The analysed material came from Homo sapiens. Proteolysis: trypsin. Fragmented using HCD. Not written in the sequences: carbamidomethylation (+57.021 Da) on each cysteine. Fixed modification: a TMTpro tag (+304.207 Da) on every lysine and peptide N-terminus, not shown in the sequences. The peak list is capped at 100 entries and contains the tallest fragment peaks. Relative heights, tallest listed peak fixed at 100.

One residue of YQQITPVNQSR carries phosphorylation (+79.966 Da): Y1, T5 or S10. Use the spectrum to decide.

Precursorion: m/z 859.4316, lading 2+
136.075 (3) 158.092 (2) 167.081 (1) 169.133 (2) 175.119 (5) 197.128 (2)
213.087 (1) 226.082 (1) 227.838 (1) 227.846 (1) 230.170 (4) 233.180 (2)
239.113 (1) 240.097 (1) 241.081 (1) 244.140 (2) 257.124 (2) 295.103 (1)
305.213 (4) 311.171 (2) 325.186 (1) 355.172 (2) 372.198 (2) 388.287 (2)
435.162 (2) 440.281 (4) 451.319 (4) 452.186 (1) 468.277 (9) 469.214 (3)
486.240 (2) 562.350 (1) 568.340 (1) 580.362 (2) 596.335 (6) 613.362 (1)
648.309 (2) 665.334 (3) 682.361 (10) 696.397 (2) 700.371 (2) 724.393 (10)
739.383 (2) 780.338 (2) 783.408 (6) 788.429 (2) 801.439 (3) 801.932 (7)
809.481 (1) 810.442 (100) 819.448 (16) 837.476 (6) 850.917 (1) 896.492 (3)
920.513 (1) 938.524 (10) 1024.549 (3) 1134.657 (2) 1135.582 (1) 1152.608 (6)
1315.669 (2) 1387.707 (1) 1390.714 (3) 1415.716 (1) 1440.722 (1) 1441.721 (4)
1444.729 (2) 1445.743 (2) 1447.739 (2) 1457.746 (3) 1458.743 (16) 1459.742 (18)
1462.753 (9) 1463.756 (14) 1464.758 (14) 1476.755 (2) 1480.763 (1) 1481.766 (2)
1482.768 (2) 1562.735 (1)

Modified at S10: YQQITPVNQS(ph)R. Ion evidence (y6 at 780.338 and b5 at 938.524) fits S10, not T5. It is S10, and not Y1, that fits b1 at 468.277, b3 at 724.393 and b5 at 938.524.

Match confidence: very strong, 99%
Explained peaks:
136.08,imm(Y)
158.09,y1-NH3
169.13,int(PV-CO)
175.12,y1
197.13,int(PV)
244.14,y2-H3PO4
257.12,int(QQ)
305.21,tag ion
311.17,int(PVN)
372.20,y3-H3PO4
440.28,a1
468.28,b1
486.24,y4-H3PO4
568.34,a2
596.34,b2
682.36,y6-H3PO4
696.40,a3
724.39,b3
780.34,y6
783.41,y7-H3PO4
809.48,a4
810.44,prec-H3PO4^2+
837.48,b4
850.92,prec-NH3^2+
896.49,y8-H3PO4
920.51,b5-H2O
938.52,b5
1024.55,y9-H3PO4
1152.61,y10-H3PO4